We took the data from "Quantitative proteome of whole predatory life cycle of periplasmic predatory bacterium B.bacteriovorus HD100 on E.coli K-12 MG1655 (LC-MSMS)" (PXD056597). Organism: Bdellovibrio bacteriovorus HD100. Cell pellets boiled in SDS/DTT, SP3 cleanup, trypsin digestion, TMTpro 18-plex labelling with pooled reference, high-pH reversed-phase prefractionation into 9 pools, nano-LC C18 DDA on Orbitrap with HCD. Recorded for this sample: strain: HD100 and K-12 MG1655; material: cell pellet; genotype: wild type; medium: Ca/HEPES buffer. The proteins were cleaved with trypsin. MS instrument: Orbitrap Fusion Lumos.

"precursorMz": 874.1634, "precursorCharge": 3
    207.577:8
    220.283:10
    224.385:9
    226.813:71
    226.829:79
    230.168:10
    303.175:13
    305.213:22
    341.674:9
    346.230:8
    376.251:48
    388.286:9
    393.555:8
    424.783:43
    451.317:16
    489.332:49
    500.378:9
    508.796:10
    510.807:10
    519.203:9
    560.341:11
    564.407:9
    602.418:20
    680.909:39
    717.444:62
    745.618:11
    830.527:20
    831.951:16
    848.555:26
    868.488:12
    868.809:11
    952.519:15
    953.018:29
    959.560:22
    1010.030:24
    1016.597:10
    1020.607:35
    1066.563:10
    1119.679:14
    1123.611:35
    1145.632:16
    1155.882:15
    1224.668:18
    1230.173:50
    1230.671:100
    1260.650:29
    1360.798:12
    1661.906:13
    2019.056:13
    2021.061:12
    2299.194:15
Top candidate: [TMTpro]-ALIDLEGEDLQVGDK[TMTpro]LGAR - 99%
Molecular formula: C102[13C]14H196N26[15N]4O37; Error: -1.7 ppm; Intensity explained: 51%; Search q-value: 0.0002; From protein: Uncharacterized protein (Bd2533, Q6MK77); Precursor neutral mass: 2619.468 Da; Residues whose order the peaks leave open: L10-Q11, G13-D14, K15-L16, G17-R19
Assigned peaks:
y3: 303.18
whole tag: 305.21
b1: 376.25
y5++: 424.78
b2: 489.33
y7++: 510.81
y8++: 560.34
b3: 602.42
y10++: 680.91
b4: 717.44
b5: 830.53
y5: 848.56
precursor-NH3+++: 868.49
y15++: 952.52
y15++ isotope: 953.02
b6: 959.56
y16++: 1010.03
b7: 1016.60
y7: 1020.61
y17++: 1066.56
y8: 1119.68
b8: 1145.63
b9: 1260.65
y13: 1661.91
y16: 2019.06